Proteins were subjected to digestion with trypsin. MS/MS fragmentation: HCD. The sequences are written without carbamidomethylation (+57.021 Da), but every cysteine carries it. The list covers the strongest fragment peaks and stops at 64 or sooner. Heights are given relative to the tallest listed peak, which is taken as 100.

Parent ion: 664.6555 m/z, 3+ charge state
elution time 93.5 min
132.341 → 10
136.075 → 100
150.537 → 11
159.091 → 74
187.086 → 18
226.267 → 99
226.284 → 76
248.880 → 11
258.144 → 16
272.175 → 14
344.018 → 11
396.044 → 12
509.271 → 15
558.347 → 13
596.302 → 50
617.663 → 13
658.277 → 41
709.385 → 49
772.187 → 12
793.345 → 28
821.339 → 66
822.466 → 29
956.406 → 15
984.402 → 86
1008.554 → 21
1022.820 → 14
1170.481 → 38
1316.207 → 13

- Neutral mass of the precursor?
  Applying (m/z − 1.00728) × 3 yields 1990.945 Da.

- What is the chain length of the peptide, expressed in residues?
  It contains 15 residues.

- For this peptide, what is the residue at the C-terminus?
  The residue is lysine (K).

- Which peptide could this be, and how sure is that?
  1. DREEQYYWILSAYQK	very strong, 99%

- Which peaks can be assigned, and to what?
  y4 (509.271) | y5 (596.302) | y6 (709.385) | y7 (822.466) | y8 (1008.554) | b5 (658.277) | b6 (821.339) | b7 (984.402) | b8 (1170.481) | y2-NH3 (258.144) | a6 (793.345) | a7 (956.406) | Y immonium (136.075) | W immonium (159.091)

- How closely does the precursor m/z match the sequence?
  m/z calculated: 664.6548. Resulting error: +1.1 ppm.